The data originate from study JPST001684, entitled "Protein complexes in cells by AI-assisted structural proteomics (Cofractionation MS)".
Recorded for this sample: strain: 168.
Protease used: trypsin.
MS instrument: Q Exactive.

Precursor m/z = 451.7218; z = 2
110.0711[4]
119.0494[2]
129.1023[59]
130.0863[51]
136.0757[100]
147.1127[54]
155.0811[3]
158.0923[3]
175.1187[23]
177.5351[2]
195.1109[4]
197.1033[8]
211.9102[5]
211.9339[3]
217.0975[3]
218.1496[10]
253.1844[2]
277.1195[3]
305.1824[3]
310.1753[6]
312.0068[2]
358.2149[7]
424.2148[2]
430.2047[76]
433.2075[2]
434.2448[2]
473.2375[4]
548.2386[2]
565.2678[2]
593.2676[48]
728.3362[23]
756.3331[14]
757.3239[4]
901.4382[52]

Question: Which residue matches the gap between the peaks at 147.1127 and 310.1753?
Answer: A residue mass of 163.0633, that of tyrosine (Y), matches the observed gap of 163.0626.

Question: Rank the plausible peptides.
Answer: GRTDYYK, probable

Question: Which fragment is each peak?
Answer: y1-H2O at 129.1023 | y1-NH3 at 130.0863 | imm(Y) at 136.0757 | y1 at 147.1127 | b2-NH3 at 197.1033 | y2 at 310.1753 | b4 at 430.2047 | y3 at 473.2375 | b5 at 593.2676 | a6 at 728.3362 | b6 at 756.3331

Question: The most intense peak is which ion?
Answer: The ion at m/z 136.0757 is imm(Y), corresponding to the immonium ion of tyrosine.

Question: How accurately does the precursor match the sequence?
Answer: Error in ppm: -0.4 (calculated m/z 451.7220).

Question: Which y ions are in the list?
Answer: y1, y2 and y3.